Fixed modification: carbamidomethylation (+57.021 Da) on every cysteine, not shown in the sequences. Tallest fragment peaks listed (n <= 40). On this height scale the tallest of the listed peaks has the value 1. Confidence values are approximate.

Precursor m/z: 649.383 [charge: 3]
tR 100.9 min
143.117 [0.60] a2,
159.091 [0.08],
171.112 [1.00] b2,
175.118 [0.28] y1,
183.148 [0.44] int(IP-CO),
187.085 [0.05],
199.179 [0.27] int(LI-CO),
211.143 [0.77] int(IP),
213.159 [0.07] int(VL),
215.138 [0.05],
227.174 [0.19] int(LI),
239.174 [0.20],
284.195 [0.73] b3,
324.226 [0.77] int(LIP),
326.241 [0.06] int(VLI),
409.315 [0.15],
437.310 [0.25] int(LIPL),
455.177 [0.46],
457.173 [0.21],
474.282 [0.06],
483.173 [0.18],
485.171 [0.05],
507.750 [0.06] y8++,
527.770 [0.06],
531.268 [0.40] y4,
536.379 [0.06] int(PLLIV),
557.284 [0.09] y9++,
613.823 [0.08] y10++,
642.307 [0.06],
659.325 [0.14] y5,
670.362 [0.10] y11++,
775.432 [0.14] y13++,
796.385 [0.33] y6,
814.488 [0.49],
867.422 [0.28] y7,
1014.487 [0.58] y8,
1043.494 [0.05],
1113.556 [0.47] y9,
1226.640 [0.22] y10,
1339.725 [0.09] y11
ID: AVLIPLLIVFAHQPVCR
Posterior probability: 99%
PTMs: only the fixed ones
Share of listed intensity explained: 80%
Protein match: Squalene--hopene cyclase (shc, A0A0K2G895)
Position in protein: 228-244
Protein's organism: Nitrospira moscoviensis

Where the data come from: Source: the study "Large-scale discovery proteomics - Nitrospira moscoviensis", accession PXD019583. Sample origin: Nitrospira moscoviensis. Experimental condition: run type: fraction series; strain: M-1; genome: NZ_CP011801.1; material: cells; medium: NOB mineral salts medium with nitrite; setting: membrane bioreactor, steady state; extract: soluble protein fraction, high pH reversed-phase fractionated; fraction: high pH fraction 8. enzyme=trypsin. Spectra from Q Exactive.